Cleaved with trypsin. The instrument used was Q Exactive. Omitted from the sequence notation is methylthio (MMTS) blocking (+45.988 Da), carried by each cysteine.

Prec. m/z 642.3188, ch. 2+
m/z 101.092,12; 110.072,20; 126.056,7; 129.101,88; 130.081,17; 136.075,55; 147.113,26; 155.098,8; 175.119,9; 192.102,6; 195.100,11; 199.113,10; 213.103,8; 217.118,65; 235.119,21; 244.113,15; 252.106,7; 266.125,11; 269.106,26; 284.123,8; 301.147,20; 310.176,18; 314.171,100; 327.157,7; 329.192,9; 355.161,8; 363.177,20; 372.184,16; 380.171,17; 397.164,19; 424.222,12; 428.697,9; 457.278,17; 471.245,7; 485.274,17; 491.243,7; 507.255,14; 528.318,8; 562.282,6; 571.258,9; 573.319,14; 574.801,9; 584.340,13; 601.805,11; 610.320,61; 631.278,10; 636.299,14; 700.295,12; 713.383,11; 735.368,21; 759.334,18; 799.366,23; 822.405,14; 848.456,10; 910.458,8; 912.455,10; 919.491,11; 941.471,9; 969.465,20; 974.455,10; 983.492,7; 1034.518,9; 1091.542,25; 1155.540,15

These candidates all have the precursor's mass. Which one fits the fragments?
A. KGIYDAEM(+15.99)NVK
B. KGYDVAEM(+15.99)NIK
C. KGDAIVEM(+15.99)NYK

Answer: C (KGDAIVEM(+15.99)NYK). How many b and y ions match? 4 for A, 2 for B and 15 for C.

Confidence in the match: very strong, 99%
Peak identities: 129.101 y1-H2O, 136.075 Imm-Y, 147.113 y1, 284.123 b3-NH3, 301.147 b3, 310.176 y2, 355.161 b4-NH3, 372.184 b4, 424.222 y3, 457.278 a5, 485.274 b5, 507.255 y4-CH4SO, 571.258 y4, 584.340 b6, 610.320 p-CH4SO++, 636.299 y5-CH4SO, 700.295 y5, 713.383 b7, 735.368 y6-CH4SO, 799.366 y6, 848.456 y7-CH4SO, 910.458 b9-CH4SO, 912.455 y7, 919.491 y8-CH4SO, 974.455 b9, 983.492 y8, 1034.518 y9-CH4SO, 1091.542 y10-CH4SO, 1155.540 y10